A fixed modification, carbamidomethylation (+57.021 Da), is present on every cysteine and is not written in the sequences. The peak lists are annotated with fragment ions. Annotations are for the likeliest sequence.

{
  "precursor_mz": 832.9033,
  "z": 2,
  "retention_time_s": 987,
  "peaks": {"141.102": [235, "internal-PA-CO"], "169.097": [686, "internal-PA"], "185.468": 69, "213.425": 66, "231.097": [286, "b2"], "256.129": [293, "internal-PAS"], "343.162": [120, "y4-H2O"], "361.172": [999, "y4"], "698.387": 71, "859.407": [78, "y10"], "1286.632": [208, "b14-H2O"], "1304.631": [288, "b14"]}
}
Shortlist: {"TESTTSAKPAAASTPASS": 0.60}

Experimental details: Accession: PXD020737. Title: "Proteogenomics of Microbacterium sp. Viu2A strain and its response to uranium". Sample organism: Microbacterium sp. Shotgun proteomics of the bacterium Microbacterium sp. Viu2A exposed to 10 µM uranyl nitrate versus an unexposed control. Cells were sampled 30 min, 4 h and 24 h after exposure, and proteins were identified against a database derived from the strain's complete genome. Sample details: strain: Viu2A. Proteins were cut into peptides with trypsin. Acquisition instrument: Q Exactive HF.